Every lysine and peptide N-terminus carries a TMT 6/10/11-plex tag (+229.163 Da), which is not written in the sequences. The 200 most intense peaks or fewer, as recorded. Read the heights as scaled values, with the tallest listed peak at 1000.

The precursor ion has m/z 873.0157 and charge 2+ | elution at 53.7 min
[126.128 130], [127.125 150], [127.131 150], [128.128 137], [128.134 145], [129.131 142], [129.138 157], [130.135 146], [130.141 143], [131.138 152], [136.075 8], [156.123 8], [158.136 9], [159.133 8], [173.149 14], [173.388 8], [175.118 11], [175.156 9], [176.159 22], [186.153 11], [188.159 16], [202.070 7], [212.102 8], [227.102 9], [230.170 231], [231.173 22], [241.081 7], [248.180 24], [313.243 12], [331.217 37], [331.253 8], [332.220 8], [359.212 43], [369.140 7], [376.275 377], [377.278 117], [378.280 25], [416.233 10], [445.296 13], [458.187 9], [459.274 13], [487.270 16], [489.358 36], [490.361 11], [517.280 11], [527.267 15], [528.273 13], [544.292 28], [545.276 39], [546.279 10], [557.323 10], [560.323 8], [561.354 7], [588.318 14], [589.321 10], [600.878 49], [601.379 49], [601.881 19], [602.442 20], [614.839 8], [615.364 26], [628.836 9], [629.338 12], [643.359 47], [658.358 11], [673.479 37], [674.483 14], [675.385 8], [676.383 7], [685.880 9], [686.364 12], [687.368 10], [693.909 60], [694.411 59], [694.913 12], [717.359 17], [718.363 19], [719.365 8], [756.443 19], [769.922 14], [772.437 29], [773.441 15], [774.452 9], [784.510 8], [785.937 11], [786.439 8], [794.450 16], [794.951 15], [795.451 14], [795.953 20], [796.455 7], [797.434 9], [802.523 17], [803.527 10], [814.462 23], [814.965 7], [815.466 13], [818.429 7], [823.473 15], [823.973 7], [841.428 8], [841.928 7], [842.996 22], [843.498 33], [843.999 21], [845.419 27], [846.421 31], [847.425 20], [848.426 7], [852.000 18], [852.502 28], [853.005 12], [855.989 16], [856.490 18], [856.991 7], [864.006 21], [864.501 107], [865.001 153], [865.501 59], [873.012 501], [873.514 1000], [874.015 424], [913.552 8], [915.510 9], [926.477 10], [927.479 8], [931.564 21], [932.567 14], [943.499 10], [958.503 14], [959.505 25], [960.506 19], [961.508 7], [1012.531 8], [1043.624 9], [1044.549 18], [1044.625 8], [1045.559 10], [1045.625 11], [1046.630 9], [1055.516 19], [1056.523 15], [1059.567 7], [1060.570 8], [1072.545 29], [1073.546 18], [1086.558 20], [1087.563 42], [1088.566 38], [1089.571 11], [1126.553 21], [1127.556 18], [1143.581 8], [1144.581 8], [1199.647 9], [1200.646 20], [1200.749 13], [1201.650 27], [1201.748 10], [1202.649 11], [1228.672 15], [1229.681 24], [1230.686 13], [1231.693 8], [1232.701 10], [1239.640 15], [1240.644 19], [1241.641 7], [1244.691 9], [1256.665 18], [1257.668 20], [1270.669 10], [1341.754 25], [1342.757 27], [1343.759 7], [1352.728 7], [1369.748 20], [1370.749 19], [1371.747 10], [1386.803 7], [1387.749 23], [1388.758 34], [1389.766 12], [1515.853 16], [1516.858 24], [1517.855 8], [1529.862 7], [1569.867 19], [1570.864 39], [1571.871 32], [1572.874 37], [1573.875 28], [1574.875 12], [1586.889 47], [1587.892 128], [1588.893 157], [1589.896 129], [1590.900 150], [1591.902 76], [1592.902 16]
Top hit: EGELREEALIK
Posterior probability: 99%
Molecular formula: C71[13C]8H135N17[15N]2O24
Monoisotopic mass: 1744.0136 Da
Precursor error: +1.8 ppm
Bond coverage: 10 of 10
Order taken from the database: none
What each peak is:
126.128: reporter ion
127.125: reporter ion
127.131: reporter ion
128.128: reporter ion
128.134: reporter ion
129.131: reporter ion
129.138: reporter ion
130.135: reporter ion
130.141: reporter ion
131.138: reporter ion
230.170: intact tag
231.173: intact tag isotope
331.217: a1
332.220: a1 isotope
359.212: b1
376.275: y1
377.278: y1 isotope
378.280: y1 2nd isotope
416.233: b2
489.358: y2
490.361: y2 isotope
517.280: a3
527.267: b3-H2O
528.273: ELRE internal
545.276: b3
546.279: b3 isotope
600.878: y8 2+
601.379: y8 2+ isotope
601.881: y8 2+ 2nd isotope
602.442: y3
628.836: b9 2+
629.338: b9 2+ isotope
658.358: b4
673.479: y4
674.483: y4 isotope
693.909: y10 2+
694.411: y10 2+ isotope
694.913: y10 2+ 2nd isotope
784.510: y5-H2O
797.434: b5-NH3
802.523: y5
803.527: y5 isotope
814.462: b5
815.466: b5 isotope
864.006: p-H2O 2+
864.501: p-NH3 2+
865.001: p-NH3 2+ isotope
865.501: p-NH3 2+ 2nd isotope
873.012: p 2+
873.514: p 2+ isotope
874.015: p 2+ 2nd isotope
913.552: y6-H2O
915.510: a6
926.477: b6-NH3
927.479: b6-NH3 isotope
931.564: y6
932.567: y6 isotope
943.499: b6
1044.549: a7
1045.559: a7 isotope
1055.516: b7-NH3
1056.523: b7-NH3 isotope
1072.545: b7
1073.546: b7 isotope
1126.553: b8-NH3
1127.556: b8-NH3 isotope
1143.581: b8
1144.581: b8 isotope
1200.749: y8
1201.748: y8 isotope
1228.672: a9
1239.640: b9-NH3
1240.644: b9-NH3 isotope
1241.641: b9-NH3 2nd isotope
1256.665: b9
1257.668: b9 isotope
1341.754: a10
1342.757: a10 isotope
1343.759: a10 2nd isotope
1352.728: b10-NH3
1369.748: b10
1370.749: b10 isotope
1371.747: b10 2nd isotope
1386.803: y10

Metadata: Sample species: Drosophila melanogaster. The protease here was trypsin. Instrument: Orbitrap Fusion, HCD.